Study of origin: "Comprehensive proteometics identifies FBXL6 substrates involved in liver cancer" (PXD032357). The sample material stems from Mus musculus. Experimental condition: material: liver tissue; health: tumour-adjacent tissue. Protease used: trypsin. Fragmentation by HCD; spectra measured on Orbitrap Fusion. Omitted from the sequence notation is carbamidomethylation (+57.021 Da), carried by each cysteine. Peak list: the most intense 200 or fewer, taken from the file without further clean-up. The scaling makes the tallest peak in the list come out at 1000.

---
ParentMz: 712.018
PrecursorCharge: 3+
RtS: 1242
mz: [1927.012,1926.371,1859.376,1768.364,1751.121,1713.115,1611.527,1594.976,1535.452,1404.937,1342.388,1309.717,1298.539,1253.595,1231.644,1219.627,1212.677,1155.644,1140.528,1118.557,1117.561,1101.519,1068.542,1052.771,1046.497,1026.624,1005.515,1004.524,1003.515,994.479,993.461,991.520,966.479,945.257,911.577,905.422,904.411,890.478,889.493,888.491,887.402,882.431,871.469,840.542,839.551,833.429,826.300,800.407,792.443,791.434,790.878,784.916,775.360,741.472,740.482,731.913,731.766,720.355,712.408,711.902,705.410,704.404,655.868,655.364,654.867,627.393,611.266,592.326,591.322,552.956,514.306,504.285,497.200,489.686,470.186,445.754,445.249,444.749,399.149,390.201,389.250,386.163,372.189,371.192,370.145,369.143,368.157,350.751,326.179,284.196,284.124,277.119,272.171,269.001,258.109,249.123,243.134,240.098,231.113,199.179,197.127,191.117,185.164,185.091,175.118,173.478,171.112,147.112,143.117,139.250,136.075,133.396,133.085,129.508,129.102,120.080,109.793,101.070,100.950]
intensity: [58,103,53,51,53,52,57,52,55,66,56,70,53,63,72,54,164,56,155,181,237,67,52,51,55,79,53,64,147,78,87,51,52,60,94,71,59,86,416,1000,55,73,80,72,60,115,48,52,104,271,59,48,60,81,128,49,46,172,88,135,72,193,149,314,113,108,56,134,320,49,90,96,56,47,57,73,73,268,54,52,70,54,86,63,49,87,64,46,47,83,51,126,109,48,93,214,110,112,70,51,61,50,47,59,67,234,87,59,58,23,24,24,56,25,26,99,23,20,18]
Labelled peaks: 175.118 y1 +R, 504.285 y3 +SK[+114.0429], 591.322 y4 +S, 704.404 y5 +L, 791.434 y6 +S, 888.491 y7 +P, 444.749 y7^2, 1003.515 y8 +D, 1117.561 y9 +N, 277.119 b2 +EF, 390.201 b3 +L, 775.360 b6 +EQQ, 904.411 b7 +E, 871.469 y7-17, 994.479 y16-17^2, 372.189 b3-18, 249.123 a2, 371.192 int LEQ, 101.070 Imm-Q, 120.080 Imm-F, 445.249 y7^2 M+1, 445.754 y7^2 M+2, 592.326 y4 M+1, 705.410 y5 M+1, 792.443 y6 M+1, 889.493 y7 M+1, 1004.524 y8 M+1, 1118.557 y9 M+1
Top candidate: EFLEQQEINDPSLSSK[+114.0429]R (confidence 99%)
Share of listed intensity explained: 41%
Backbone bonds with an ion: 12 of 16
Taxon: Mus musculus
Precursor neutral mass: 2133.032 Da